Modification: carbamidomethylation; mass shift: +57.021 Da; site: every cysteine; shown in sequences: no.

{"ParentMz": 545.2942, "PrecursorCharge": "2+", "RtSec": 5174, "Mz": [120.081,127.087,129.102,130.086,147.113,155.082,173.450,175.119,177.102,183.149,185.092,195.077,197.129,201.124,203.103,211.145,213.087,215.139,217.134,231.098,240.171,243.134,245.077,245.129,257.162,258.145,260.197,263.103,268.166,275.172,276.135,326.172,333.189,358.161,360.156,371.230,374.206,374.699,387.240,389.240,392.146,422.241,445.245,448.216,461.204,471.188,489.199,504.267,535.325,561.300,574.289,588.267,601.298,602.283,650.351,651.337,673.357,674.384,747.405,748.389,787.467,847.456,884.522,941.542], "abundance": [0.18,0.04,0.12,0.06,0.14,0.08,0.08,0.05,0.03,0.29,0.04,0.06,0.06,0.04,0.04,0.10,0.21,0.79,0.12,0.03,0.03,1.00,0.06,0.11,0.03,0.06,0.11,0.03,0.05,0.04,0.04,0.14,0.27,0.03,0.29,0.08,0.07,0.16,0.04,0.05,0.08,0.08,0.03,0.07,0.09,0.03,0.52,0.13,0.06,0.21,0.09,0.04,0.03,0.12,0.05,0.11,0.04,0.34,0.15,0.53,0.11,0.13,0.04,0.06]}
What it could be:
1. LEVPFDEIK [99%]
Mods: none
Formula: C51H80N10O16
Precursor mass error: -1.4 ppm
Explained intensity: 62%
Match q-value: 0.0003
Precursor neutral mass: 1088.574 Da
Order not shown by the fragments: L1-E2
Annotation:
243.134 b2
215.139 a2
748.389 y6
489.199 PFDE internal
360.156 PFD internal
120.081 imm. F
374.699 y6^2+
326.172 y5^2+
147.113 y1
504.267 y4
847.456 y7
129.102 y1-18
217.134 PF-28 internal
602.283 PFDEI internal
651.337 y5
260.197 y2
245.129 PF internal
371.230 y3-18
392.146 FDE internal
197.129 VP internal
245.077 DE internal
130.086 y1-17
389.240 y3
263.103 FD internal
358.161 DEI internal

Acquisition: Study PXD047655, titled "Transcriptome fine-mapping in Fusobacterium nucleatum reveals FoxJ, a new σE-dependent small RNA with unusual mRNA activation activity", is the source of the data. The material is from Fusobacterium nucleatum subsp. nucleatum ATCC 23726. The sample: strain: ATCC 23726; material: cells; genome: NZ_CP028109.1. Protein cleavage by trypsin. Note that the data were acquired on Orbitrap Fusion with HCD fragmentation.